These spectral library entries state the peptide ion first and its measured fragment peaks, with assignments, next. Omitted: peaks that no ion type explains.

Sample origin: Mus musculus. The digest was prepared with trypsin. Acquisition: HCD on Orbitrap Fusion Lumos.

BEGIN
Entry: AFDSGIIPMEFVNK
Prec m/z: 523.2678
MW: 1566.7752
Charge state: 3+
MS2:
120.081 = 14.94 immonium F
129.102 = 5.77 y_1-H2O
191.119 = 18.38 a_2
201.107 = 12.03 int. PM-CO
219.113 = 5.54 b_2
229.101 = 7.37 int. PM
242.078 = 7.64 int. DSG-H2O
258.145 = 10.42 int. SGI
260.088 = 4.88 int. DSG
261.157 = 11.58 y_2
334.140 = 4.83 b_3
358.143 = 12.30 int. PME
360.225 = 6.05 y_3
373.173 = 12.50 int. DSGI
432.720 = 71.39 y_7^2
460.184 = 5.15 b_5-H2O
478.195 = 22.36 b_5
505.214 = 15.28 int. PMEF
507.297 = 10.68 y_4
563.286 = 18.62 a_6
573.270 = 7.07 b_6-H2O
591.280 = 29.15 b_6
604.282 = 9.41 int. PMEFV
618.322 = 3.87 y_5-H2O
636.338 = 23.21 y_5
704.364 = 5.17 b_7
767.379 = 25.90 y_6
864.431 = 100.00 y_7
977.521 = 7.56 y_8
END
Confidence in the match: 0.99

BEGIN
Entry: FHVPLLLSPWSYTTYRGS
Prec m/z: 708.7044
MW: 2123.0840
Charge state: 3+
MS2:
120.081 = 27.78 immonium F
256.144 = 18.15 int. PW-CO
284.140 = 28.56 int. PW
285.135 = 40.84 b_2
384.204 = 40.09 b_3
583.282 = 16.48 y_5
594.351 = 21.04 b_5
609.281 = 68.60 y_10^2
652.798 = 16.43 y_11^2
684.330 = 55.96 y_6
820.510 = 36.23 b_7
847.395 = 65.97 y_7
889.537 = 28.25 b_8-H2O
907.544 = 44.21 b_8
934.424 = 100.00 y_8
1120.510 = 32.79 y_9
1190.661 = 24.49 b_10
1217.557 = 49.63 y_10
END
Confidence in the match: 0.99

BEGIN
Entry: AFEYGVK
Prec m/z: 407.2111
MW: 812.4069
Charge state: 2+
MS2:
120.081 = 76.93 immonium F
129.103 = 17.07 y_1-H2O
130.087 = 9.33 y_1-NH3
136.076 = 5.54 immonium Y
147.113 = 21.62 y_1
191.119 = 100.00 a_2
219.114 = 18.48 b_2
246.182 = 7.87 y_2
249.124 = 7.48 int. FE-CO
275.104 = 8.13 int. EY-H2O
277.119 = 7.05 int. FE
293.114 = 3.83 int. EY
303.205 = 21.63 y_3
332.125 = 4.34 int. EYG-H2O
350.136 = 13.69 int. EYG
371.693 = 5.00 y_6^2
449.203 = 4.39 int. EYGV
466.268 = 49.52 y_4
497.206 = 4.77 int. FEYG
577.301 = 24.65 y_5-H2O
595.311 = 86.17 y_5
742.381 = 41.18 y_6
END
Confidence in the match: 0.99

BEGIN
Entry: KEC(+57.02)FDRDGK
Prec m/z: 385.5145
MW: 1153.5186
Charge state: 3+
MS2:
112.088 = 11.91 immonium R-NH3
120.081 = 27.61 immonium F
129.103 = 100.00 y_1-H2O
130.086 = 26.59 y_1-NH3
147.113 = 30.03 y_1
186.125 = 18.30 y_2-H2O
204.135 = 71.04 y_2
240.135 = 13.73 b_2-H2O
379.840 = 32.57 parent-NH3^3
449.197 = 22.67 y_7^2
496.205 = 15.81 b_8-NH3^2
504.715 = 47.17 b_8^2
513.724 = 55.57 y_8^2
590.293 = 26.73 y_5
737.357 = 39.97 y_6
880.344 = 22.16 y_7-NH3
897.374 = 17.54 y_7
END
Confidence in the match: 0.99